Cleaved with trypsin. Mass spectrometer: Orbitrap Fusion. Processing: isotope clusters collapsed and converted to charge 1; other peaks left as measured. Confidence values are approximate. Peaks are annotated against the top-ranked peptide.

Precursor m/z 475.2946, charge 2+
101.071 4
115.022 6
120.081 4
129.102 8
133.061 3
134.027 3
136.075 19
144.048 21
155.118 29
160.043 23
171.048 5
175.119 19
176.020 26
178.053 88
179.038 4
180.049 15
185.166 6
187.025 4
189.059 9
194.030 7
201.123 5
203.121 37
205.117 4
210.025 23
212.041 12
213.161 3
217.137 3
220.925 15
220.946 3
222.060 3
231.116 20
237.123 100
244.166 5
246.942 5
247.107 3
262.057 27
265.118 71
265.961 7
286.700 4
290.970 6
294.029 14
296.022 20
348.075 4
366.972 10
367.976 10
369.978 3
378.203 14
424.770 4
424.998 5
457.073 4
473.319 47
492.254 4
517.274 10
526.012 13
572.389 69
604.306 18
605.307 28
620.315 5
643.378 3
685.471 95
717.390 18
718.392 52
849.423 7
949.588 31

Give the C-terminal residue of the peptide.
Arginine [R].

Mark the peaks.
{"175.119": "y1", "473.319": "y4", "572.389": "y5", "286.700": "y5^2+", "685.471": "y6", "424.770": "y7^2+", "265.118": "b2", "378.203": "b3", "247.107": "b2-H2O", "237.123": "a2", "949.588": "precursor", "136.075": "immonium Y"}

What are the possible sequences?
TYIVGLKR (confident, 99%)

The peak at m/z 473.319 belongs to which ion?
The peak at m/z 473.319 belongs to y4, i.e. the last 4 residues (GLKR), charge 1+.

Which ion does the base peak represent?
Assignment for m/z 237.123: a2, i.e. the first 2 residues (TY), charge 1+, minus CO.

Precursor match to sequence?
Calculated m/z: 475.2951; error: -1.1 ppm.

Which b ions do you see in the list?
b2 and b3.